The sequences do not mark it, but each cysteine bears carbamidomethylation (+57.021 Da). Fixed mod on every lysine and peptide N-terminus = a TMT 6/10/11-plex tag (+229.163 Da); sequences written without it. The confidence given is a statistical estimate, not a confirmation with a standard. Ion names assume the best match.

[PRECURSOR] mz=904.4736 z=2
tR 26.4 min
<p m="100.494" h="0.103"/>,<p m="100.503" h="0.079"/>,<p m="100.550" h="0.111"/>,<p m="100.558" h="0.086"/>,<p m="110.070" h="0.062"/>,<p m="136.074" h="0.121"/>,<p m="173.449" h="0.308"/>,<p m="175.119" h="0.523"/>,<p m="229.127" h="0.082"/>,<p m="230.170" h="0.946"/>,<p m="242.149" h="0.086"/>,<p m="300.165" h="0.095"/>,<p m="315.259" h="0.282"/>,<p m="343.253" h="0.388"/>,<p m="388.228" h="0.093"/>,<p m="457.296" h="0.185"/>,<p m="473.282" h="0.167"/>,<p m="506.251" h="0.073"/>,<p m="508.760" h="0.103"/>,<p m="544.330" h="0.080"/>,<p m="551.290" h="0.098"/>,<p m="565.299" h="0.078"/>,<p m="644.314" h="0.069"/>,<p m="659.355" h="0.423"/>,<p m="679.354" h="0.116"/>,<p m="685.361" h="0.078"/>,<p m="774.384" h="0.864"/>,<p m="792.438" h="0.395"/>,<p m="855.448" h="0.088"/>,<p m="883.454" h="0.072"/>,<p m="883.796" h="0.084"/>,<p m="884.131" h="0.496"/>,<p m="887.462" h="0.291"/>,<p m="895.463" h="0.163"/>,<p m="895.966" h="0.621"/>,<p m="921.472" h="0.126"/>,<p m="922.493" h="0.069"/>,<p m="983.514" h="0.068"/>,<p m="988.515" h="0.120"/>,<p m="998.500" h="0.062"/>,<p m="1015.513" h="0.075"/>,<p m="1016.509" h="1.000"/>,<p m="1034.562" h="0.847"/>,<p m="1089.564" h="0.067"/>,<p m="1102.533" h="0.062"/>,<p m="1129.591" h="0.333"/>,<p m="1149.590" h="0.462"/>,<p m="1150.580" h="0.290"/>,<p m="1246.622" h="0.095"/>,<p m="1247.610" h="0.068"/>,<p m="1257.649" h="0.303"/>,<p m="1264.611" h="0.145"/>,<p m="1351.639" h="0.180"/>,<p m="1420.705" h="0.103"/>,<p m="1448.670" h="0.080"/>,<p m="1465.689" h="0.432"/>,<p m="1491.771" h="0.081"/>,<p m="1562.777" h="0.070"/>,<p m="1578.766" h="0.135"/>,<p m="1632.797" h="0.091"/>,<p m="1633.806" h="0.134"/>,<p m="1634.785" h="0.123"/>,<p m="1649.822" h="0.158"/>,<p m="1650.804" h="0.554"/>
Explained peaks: b7 at 1016.51; intact tag at 230.17; b5 at 774.38; y9 at 1034.56; parent-17^2 at 895.97; y1 at 175.12; y10 at 1149.59; y13 at 1465.69; b4 at 659.36; y7 at 792.44; b1 at 343.25; b8 at 1129.59; b9 at 1257.65; b6 at 887.46; a1 at 315.26; b2 at 457.30; y12 at 1351.64; parent-18^2 at 895.46; y11 at 1264.61; b13 at 1633.81; y8 at 921.47; Y immonium at 136.07; a7 at 988.52; y6 at 679.35; b10 at 1420.71; y5 at 551.29; y11-18 at 1246.62; y3-17 at 300.17; y4 at 388.23; int(IQ) at 242.15; y2-17 at 229.13; b11 at 1491.77; b3 at 544.33; y13-17 at 1448.67; b12 at 1562.78; y11-17 at 1247.61; b7-18 at 998.50
Peptide: LNSDDLEIQYAAAR
Estimated confidence: 99%
Elemental formula: C75[13C]4H127N20[15N]O27; Precursor error: +0.6 ppm; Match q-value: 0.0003; Order not fixed by the main ion series: none

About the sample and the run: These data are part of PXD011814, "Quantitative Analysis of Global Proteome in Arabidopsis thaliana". The sample originates from Arabidopsis thaliana. Experimental condition: material: seedling. Cleavage enzyme: trypsin. Precursors were fragmented using HCD; instrument: Q Exactive.